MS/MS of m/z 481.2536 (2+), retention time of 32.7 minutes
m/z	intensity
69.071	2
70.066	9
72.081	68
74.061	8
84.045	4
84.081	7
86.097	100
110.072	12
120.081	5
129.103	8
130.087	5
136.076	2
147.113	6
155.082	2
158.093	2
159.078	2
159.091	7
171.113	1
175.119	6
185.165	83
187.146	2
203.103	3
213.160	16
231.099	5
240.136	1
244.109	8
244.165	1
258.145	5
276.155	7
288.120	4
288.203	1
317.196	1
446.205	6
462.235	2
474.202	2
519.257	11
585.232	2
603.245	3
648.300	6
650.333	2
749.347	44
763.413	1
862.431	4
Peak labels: 147.113 -> y(1) +K | 276.155 -> y(2) +E | 462.235 -> y(3) +W | 519.257 -> y(4) +G | 648.300 -> y(5) +E | 749.347 -> y(6) +T | 862.431 -> y(7) +I | 213.160 -> b(2) +VI | 129.103 -> y(1)-H2O | 130.087 -> y(1)-NH3 | 258.145 -> y(2)-H2O | 185.165 -> a(2) | 203.103 -> internal-TE-CO | 231.099 -> internal-TE | 244.109 -> internal-GW | 288.120 -> internal-TEG | 474.202 -> internal-TEGW | 72.081 -> immonium V | 74.061 -> immonium T | 84.045 -> immonium E-H2O | 84.081 -> immonium K-NH3 | 86.097 -> immonium L/I | 159.091 -> immonium W
First choice: VITEGWEK (prob. 99%)
Precursor error: +1.0 ppm; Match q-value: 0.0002; Neutral mass: 960.493 Da

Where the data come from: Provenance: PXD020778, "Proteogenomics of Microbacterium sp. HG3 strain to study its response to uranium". The sample was prepared from Microbacterium sp. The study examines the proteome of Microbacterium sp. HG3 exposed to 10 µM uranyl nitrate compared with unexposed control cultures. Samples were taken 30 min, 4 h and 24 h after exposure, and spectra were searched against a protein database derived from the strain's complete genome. Proteins were subjected to digestion with trypsin. Spectra from Q Exactive HF.